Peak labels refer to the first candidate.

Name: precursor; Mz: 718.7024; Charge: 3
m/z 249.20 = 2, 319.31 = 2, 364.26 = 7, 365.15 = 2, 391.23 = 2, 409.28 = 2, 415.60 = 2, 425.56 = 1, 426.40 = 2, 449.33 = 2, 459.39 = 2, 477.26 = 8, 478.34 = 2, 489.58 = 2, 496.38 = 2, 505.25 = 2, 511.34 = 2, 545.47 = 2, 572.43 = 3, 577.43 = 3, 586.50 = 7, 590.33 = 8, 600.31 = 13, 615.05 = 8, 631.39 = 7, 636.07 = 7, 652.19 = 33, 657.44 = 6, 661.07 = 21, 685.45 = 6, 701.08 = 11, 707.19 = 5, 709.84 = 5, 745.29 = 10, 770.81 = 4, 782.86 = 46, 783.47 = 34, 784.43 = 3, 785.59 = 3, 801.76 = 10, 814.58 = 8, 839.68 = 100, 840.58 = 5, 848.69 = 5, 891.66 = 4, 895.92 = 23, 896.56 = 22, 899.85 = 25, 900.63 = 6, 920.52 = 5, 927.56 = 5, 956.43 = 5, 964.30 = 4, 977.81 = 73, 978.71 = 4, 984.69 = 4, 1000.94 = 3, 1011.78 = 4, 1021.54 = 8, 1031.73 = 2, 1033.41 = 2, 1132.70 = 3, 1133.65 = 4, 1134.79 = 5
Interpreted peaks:
364.26,b3
365.15,b3 M+1
426.40,y7^2+
477.26,b4
478.34,b4 M+1
511.34,y9^2+
572.43,b5-18
590.33,b5
652.19,b12^2+ or y17^3+
661.07,y12^2+
782.86,y14^2+
839.68,y15^2+
895.92,y16^2+
977.81,y17^2+
1021.54,y9
1133.65,b10
Assignment: SIYILDEPTTGLHVDDISR(+10) (confident)
Precursor error: -1.2 ppm
Backbone bonds with an ion: 7 of 18
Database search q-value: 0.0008
Taxon: Staphylococcus aureus
Neutral mass: 2153.085 Da
Order not shown by the fragments: S1-I2, D6-E7, P8-T10, G11-L12, H13-R19

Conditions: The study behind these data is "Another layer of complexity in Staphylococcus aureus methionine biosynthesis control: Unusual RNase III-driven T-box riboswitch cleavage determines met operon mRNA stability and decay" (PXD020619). Sample organism: Staphylococcus aureus subsp. aureus str. Newman. Conditions of this sample: strain: Newman; material: cells; medium: chemically defined medium without methionine; treatment: methionine addition after methionine deprivation; dose: 10 mM methionine. Protease for the digest: trypsin. The fragment scans are low resolution (about ±0.5 m/z).